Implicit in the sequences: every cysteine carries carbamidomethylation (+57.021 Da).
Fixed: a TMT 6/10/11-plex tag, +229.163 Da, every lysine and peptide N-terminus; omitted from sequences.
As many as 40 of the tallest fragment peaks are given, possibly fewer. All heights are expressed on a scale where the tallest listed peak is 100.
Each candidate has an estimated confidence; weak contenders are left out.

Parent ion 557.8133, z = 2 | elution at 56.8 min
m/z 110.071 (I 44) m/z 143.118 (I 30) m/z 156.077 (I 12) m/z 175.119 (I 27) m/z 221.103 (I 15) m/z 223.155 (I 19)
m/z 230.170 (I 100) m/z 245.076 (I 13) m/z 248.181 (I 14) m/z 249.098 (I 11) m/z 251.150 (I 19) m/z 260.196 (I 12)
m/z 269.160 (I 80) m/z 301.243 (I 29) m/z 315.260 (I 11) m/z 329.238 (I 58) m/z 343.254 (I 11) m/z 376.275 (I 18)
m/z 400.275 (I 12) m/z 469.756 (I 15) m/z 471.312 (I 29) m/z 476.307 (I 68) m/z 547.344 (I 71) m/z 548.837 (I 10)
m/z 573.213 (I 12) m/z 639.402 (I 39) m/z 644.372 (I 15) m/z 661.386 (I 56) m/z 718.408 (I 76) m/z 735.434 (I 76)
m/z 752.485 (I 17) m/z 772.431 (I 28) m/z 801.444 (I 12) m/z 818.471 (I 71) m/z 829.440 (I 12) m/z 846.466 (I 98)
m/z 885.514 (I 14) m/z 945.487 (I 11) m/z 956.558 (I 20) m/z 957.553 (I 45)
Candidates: {"VFANGQHL": "very strong, 99%"}
Mods: only the fixed ones | Chemical formula: C48[13C]4H80N13[15N]O13 | Monoisotopic mass: 1113.6134 Da | Error: -1.2 ppm | Explained intensity: 59% | Bonds covered: 6 of 7 | Cleavage: one end was not made by the enzyme | Order not shown by the fragments: H7-L8
Assigned peaks: [(230.170, "whole tag"), (846.466, "b6"), (269.160, "y2"), (718.408, "b5"), (547.344, "b3"), (818.471, "a6"), (476.307, "b2"), (329.238, "b1"), (661.386, "b4"), (110.071, "imm(H)"), (301.243, "a1"), (251.150, "y2-H2O"), (829.440, "b6-NH3")]

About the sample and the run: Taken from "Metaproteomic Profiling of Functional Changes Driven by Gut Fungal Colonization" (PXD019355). Taxon: Mus musculus. Sample details: material: jejunal tissue. Digested with trypsin. MS/MS on Orbitrap Fusion Lumos, fragmentation by HCD.